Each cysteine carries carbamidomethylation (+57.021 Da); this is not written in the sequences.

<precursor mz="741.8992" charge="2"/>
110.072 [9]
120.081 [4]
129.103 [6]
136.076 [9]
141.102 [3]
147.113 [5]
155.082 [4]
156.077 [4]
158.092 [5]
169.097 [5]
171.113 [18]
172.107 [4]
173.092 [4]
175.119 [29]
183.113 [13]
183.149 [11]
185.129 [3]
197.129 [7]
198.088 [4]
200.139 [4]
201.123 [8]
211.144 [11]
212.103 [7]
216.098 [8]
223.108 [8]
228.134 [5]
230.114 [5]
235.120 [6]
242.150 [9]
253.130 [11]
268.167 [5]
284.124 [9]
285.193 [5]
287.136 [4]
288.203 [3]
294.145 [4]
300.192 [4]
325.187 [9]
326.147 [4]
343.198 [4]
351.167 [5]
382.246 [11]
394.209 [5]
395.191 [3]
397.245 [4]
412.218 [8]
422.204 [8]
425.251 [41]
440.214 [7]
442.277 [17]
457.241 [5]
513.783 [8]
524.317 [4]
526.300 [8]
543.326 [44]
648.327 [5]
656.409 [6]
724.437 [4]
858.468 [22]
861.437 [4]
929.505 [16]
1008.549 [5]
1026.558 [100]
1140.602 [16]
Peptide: LGATNPADSLPGTIR [99%]
Elemental formula: C63H107N19O22
Theoretical neutral mass: 1481.7838 Da
Bonds covered: 10 of 14
Fragment matches: int PA-CO (141.102); int PG (155.082); y1-NH3 (158.092); int PA (169.097); b2 (171.113); int AT (173.092); y1 (175.119); int SL-H2O (183.113); int LP-CO (183.149); int TN-H2O (198.088); int SL (201.123); int LP (211.144); int NP (212.103); int TN (216.098); int GAT (230.114); b3 (242.150); int LPG (268.167); int PAD (284.124); int ATN (287.136); y2 (288.203); b4-H2O (325.187); b4 (343.198); b5-NH3 (440.214); b5 (457.241); y10++ (513.783); y5-NH3 (526.300); y5 (543.326); y13-NH3++ (648.327); y6 (656.409); y8 (858.468); y9 (929.505); y10-H2O (1008.549); y10 (1026.558); y11 (1140.602)

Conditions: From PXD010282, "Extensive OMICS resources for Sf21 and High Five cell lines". The study covers Spodoptera frugiperda and Trichoplusia ni. The sample: strain: Sf21; material: cells; extract: tryptic peptides, high pH reversed-phase prefractionated; method: MaxQuant Andromeda peak list, HCD FTMS. Proteins were digested with trypsin. Where isotope peaks gave a fragment's charge, it was converted to its singly charged m/z.